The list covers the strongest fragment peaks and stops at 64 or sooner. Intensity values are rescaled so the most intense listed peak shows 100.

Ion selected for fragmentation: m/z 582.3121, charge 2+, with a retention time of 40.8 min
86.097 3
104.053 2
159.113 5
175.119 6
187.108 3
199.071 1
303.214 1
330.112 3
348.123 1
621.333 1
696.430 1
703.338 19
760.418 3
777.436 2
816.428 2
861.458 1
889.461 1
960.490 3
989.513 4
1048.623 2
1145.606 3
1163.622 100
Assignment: SVAERVAFER
Estimated probability: 0.90
Mods: none; Formula: C50H82N16O16; Error: +0.2 ppm; Explained intensity: 76%; Backbone bonds with an ion: 4 of 9; From protein: ATP-dependent RNA helicase A (DHX9, Q08211); Protein positions: 452-461; Protein's organism: Homo sapiens
Fragment annotation:
159.113 → a2
175.119 → y1
187.108 → b2
621.333 → y5
760.418 → y6-NH3
777.436 → y6
889.461 → y7-NH3
960.490 → y8-NH3
989.513 → b9
1163.622 → parent

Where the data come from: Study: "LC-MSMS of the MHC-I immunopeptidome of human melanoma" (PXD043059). The sample under study is from Homo sapiens. Experimental condition: extract: MHC class I immunoprecipitated peptides. These peptides were analyzed without prior protease digestion. The data come from orbitrap.